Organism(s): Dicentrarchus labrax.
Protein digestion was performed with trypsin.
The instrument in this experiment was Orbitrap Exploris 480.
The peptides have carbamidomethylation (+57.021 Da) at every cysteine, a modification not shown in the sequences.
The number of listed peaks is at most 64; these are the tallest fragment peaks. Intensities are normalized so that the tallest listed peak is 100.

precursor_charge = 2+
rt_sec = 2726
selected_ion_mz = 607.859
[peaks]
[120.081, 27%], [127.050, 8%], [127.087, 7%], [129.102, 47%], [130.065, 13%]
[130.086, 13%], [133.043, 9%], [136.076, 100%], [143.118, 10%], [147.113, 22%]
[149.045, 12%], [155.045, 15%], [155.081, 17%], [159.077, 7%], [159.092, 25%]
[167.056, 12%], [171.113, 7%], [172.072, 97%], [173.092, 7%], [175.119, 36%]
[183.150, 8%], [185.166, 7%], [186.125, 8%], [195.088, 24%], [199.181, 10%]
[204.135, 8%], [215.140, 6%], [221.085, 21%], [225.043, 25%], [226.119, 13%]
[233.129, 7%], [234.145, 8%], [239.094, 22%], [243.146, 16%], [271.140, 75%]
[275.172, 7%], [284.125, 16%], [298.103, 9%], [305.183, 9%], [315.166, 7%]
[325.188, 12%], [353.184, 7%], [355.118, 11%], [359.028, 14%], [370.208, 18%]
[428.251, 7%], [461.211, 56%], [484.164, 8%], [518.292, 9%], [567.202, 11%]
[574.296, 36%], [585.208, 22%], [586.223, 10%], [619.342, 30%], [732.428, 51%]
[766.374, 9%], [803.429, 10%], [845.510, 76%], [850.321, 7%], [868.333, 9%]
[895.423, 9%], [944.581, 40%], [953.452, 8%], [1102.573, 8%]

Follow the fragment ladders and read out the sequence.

Precursor at m/z 607.859 and 2+, hence neutral mass 1213.703 Da.

y ladder, read from the C-terminal end, beginning with water plus a proton (19.018):
y1 147.113: +128.095 = K
y2 234.145: +87.032 = S
y3 305.183: +71.038 = A
y5 518.292: +213.109 = a gap, perhaps G + R, or N + V
y6 619.342: +101.050 = T
y7 732.428: +113.086 = L/I
y8 845.510: +113.082 = L/I
y9 944.581: +99.071 = V
The gap from the last y ion to the whole peptide (MH+) is 270.13, which corresponds to a gap, perhaps N + R

b series | from N-terminus | start H+ (1.007):
b2 172.072: +171.065 = a gap, perhaps G + N
b3 271.140: +99.068 = V
b4 370.208: +99.068 = V

From these steps alone: (171.065 Da)VVLLT(213.109 Da)ASK. Read L as L or I.

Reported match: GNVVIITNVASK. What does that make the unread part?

- GN: calculated 171.064, observed 171.065
- NV: calculated 213.111, observed 213.109
Calculated mass 1213.703 Da; observed 1213.703 Da.

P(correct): 0.99
Annotation:
- y1-H2O, 129.102
- y1-NH3, 130.086
- y1, 147.113
- b2-NH3, 155.045
- b2, 172.072
- y2, 234.145
- a3, 243.146
- b3, 271.140
- y3, 305.183
- internal TNV, 315.166
- b4-NH3, 353.184
- b4, 370.208
- internal ITNV, 428.251
- y5, 518.292
- y6, 619.342
- y7, 732.428
- y8, 845.510
- y9, 944.581